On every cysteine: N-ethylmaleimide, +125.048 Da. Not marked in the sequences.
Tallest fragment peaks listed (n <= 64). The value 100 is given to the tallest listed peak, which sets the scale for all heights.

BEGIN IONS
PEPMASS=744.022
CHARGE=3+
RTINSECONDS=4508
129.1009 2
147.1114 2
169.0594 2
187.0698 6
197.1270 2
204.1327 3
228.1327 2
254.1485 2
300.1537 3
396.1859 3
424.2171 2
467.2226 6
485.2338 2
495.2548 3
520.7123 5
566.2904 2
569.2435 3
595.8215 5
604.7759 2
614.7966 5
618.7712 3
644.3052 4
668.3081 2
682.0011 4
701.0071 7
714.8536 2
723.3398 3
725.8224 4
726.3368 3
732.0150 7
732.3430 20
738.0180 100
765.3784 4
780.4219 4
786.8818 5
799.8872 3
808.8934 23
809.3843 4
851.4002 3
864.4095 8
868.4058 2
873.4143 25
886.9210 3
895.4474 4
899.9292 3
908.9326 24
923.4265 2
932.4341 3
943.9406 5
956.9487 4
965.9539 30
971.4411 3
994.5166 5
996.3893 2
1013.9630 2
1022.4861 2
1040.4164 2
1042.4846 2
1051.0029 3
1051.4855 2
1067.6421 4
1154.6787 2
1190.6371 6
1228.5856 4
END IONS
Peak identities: nothing assigned
Top hit: no confident match
Measured neutral mass: 2229.044 Da

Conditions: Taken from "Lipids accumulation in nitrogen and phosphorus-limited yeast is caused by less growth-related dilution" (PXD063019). Species in the dataset: Yarrowia lipolytica and Rhodotorula toruloides. The sample was digested using trypsin. Tandem mass spectra were obtained by HCD.